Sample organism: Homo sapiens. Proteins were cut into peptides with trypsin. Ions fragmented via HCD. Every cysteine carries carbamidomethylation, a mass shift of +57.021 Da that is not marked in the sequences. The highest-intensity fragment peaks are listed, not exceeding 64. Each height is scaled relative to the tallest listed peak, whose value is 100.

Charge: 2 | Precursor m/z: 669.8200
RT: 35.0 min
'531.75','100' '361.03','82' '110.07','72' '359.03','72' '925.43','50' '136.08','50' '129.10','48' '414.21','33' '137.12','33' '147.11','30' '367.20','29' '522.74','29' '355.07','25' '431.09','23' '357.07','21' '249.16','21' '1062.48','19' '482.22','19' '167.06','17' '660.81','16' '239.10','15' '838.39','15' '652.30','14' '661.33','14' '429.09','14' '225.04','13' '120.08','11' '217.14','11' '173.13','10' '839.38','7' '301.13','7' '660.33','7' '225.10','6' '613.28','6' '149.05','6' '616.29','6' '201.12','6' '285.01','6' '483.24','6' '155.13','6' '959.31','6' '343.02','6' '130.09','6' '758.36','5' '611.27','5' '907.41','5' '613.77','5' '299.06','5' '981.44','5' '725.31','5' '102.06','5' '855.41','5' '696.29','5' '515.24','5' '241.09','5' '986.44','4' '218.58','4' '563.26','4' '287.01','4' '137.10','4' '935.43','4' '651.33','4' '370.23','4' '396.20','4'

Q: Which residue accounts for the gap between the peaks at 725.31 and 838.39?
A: Taking the difference yields 113.08, in agreement with leucine or isoleucine (L/I), residue mass 113.08.

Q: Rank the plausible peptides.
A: LYHSINEN[Deamidated]GYK [99%]

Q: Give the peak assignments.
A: 531.75 = y_9^2; 110.07 = imm(H); 925.43 = y_8; 136.08 = imm(Y); 129.10 = y_1-H2O; 414.21 = b_3; 147.11 = y_1; 367.20 = y_3; 522.74 = y_9-H2O^2; 249.16 = a_2; 1062.48 = y_9; 482.22 = y_4; 660.81 = precursor-H2O^2; 838.39 = y_7; 173.13 = internal SI-CO; 301.13 = internal YH; 225.10 = internal HS; 613.28 = y_10^2; 201.12 = internal SI; 483.24 = b_4-H2O; 130.09 = y_1-NH3; 611.27 = y_5; 907.41 = y_8-H2O; 725.31 = y_6; 102.06 = imm(E); 515.24 = b_9^2; 396.20 = b_3-H2O

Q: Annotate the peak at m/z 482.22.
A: That peak, m/z 482.22, is y_4: the last 4 residues (NGYK), charge 1+.

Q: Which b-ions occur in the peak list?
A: b3 and b9.